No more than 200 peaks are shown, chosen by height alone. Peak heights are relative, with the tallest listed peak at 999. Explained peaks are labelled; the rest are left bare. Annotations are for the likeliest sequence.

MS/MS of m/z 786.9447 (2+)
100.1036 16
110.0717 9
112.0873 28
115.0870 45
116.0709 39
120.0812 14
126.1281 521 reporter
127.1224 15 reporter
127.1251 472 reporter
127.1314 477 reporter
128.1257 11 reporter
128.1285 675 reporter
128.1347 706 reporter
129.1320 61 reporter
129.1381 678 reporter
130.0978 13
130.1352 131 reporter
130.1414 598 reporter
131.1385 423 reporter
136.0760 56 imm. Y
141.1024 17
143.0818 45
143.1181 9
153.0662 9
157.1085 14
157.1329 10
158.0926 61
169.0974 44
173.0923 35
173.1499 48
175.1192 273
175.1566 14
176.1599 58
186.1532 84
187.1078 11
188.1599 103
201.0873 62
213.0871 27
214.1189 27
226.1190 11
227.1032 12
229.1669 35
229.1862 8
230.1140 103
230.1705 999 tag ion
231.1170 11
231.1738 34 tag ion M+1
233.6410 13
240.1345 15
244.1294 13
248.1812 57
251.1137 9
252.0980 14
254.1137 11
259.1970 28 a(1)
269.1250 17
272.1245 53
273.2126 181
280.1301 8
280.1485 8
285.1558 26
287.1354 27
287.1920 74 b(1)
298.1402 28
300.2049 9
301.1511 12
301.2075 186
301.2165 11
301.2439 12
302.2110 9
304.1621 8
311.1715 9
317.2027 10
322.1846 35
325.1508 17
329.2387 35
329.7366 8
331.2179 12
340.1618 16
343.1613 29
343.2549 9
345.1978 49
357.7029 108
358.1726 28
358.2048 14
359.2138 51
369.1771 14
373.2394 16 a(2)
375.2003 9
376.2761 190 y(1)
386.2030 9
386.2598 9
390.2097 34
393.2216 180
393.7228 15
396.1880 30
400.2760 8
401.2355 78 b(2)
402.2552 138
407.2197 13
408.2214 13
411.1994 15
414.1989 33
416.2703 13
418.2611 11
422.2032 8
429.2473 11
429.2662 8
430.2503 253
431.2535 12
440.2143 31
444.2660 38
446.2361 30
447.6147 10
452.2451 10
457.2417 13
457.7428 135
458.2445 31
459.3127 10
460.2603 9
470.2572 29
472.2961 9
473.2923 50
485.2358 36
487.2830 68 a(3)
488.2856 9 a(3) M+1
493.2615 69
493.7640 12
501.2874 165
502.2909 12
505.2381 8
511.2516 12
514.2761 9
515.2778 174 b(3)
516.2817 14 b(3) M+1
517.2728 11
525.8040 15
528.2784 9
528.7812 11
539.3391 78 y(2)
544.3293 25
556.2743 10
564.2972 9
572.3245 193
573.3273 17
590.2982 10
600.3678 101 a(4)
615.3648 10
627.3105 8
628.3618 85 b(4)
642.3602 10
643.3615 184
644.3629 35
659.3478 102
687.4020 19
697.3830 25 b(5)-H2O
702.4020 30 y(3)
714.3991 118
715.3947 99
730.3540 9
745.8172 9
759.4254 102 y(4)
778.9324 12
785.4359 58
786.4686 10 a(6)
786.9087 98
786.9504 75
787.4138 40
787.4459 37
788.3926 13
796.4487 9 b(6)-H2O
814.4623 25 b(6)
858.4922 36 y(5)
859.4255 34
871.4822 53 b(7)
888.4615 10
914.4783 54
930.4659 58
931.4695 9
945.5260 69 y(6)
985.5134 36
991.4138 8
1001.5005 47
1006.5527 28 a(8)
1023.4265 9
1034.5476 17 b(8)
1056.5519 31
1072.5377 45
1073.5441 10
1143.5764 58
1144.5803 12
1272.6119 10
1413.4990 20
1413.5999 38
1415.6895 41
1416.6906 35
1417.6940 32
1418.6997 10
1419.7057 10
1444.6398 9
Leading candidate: (tmt)-GNNLSVGYYK(tmt)
Reliability: firm
Modified residues: a TMT 6/10/11-plex tag on the N-terminus and a TMT 6/10/11-plex tag on K10
Intensity explained: 55%
Order not shown by the fragments: none

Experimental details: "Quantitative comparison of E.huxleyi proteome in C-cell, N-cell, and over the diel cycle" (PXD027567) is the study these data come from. The specimen is from Emiliania huxleyi. Enzyme: trypsin. For these measurements the instrument was Q Exactive HF and fragmentation was done by HCD.